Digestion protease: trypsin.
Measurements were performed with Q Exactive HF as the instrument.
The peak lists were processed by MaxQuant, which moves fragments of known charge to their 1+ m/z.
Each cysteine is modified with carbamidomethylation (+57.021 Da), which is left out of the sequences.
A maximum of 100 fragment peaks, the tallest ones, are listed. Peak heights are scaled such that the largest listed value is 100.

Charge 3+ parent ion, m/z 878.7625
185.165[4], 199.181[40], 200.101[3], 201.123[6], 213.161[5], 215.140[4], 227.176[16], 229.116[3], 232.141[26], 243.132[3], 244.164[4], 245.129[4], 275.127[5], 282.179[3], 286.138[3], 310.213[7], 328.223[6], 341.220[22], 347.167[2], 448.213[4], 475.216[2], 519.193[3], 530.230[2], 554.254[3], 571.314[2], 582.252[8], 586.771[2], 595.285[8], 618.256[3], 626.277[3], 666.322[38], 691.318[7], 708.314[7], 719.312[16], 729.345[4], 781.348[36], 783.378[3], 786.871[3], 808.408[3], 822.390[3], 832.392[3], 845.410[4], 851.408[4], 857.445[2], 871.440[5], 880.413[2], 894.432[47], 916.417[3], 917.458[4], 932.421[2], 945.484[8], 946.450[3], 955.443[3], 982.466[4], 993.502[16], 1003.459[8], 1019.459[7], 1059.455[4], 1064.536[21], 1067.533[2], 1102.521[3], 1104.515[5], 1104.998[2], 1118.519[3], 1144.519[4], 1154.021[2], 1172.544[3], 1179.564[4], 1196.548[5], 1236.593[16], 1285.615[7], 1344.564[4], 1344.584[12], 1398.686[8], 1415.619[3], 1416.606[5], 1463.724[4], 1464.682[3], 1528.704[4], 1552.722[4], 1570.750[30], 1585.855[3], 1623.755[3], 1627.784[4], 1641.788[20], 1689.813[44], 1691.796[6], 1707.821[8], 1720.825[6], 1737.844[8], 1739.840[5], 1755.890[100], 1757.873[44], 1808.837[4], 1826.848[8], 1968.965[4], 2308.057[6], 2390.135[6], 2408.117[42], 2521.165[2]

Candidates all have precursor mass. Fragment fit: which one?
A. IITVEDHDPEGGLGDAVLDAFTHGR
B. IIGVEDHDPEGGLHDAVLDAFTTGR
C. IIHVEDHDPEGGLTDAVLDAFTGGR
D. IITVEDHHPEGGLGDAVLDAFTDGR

D; IITVEDHHPEGGLGDAVLDAFTDGR.

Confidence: 99%
Ion assignments:
894.432	y(8)
1689.813	y(17)
2408.117	y(23)
199.181	a(2)
666.322	y(6)
781.348	y(7)
1570.750	b(15)
232.141	y(2)
1064.536	y(10)
1641.788	b(16)
1236.593	y(12)
993.502	y(9)
227.176	b(2)
595.285	y(5)
1398.686	b(13)
945.484	b(8)
1826.848	y(18)
1285.615	b(12)
310.213	b(3)-H2O
328.223	b(3)
201.123	int TV
213.161	int VL
275.127	int HH
1104.515	y(21)²⁺
845.410	y(17)²⁺
1179.564	y(11)
215.140	int IT
1552.722	b(15)-H2O
982.466	y(19)²⁺
185.165	int VL-CO
1463.724	y(15)
448.213	y(4)
1968.965	b(19)
1808.837	y(18)-H2O
519.193	int EDHH
286.138	int LGD
347.167	y(3)